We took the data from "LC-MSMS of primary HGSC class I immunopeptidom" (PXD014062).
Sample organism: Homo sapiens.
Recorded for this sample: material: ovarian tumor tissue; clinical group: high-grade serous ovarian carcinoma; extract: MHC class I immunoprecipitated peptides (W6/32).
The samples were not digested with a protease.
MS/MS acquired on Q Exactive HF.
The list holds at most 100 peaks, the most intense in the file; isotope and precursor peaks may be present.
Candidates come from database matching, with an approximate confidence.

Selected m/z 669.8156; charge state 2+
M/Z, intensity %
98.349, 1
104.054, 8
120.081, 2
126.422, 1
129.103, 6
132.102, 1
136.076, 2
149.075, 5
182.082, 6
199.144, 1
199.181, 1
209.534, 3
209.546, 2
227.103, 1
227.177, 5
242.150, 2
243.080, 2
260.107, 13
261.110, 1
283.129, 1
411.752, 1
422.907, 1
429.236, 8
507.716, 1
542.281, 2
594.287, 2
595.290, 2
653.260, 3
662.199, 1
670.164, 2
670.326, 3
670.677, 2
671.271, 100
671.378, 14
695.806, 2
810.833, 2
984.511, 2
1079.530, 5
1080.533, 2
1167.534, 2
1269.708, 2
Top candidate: MQVEEKPDVTY
Estimated confidence: probable, 90%
Modifications: none | Chemical formula: C58H91N13O21S | Intensity explained: 18% | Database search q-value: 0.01 | Protein: 26S proteasome regulatory subunit 7 (PSMC2, P35998) | Location: 164-174 | Species: Homo sapiens | Precursor neutral mass: 1337.617 Da | Order taken from the database: M1-Q2, V3-V9
Identified fragments: {"104.054": "imm M", "136.076": "imm Y", "182.082": "y1", "243.080": "b2-NH3", "260.107": "b2", "261.110": "b2 iso1", "283.129": "y2", "1079.530": "y9", "1080.533": "y9 iso1"}